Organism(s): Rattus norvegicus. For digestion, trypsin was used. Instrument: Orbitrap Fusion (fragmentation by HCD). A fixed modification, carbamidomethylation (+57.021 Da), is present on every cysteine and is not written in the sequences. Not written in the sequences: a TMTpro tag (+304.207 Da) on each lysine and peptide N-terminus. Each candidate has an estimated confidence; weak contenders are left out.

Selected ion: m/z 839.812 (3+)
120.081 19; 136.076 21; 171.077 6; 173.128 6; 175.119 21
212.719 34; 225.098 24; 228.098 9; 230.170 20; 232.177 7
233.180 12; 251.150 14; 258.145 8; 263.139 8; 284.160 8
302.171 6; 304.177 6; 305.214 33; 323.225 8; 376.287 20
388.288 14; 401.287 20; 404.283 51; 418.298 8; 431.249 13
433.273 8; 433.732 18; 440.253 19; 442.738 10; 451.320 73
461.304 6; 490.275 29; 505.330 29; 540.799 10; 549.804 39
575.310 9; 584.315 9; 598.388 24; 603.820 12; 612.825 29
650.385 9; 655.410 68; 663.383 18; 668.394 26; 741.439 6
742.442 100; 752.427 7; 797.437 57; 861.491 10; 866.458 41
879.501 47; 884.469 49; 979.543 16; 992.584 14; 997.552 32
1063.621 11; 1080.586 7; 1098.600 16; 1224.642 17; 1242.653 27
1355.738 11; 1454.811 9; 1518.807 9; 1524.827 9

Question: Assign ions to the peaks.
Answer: Imm-F 120.081, Imm-Y 136.076, HS internal 225.098, IH internal 251.150, SGI internal 258.145, SLT-H2O internal 284.160, SLT internal 302.171, tag ion 305.214, a1 376.287, b1 404.283, y5-H2O^2 431.249, y5^2 440.253, y1 451.320, b2 505.330, y2 598.388, b3-H2O 650.385, y3 655.410, b3 668.394, y4 742.442, y12-NH3^2 752.427, b4 797.437, y5-H2O 861.491, b5-H2O 866.458, y5 879.501, b5 884.469, b6-H2O 979.543, y6 992.584, b6 997.552, y7 1063.621, b7-H2O 1080.586, b7 1098.600, b9-H2O 1224.642, b9 1242.653, b10 1355.738, b11 1454.811

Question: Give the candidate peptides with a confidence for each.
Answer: VTYESLTSGIVAIHSGFK, 0.99

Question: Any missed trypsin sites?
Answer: No.

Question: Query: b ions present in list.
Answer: b1, b2, b3, b4, b5, b6, b7, b9, b10 and b11.

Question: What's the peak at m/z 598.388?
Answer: You are looking at y2 at m/z 598.388, which corresponds to the last 2 residues (FK), charge 1+.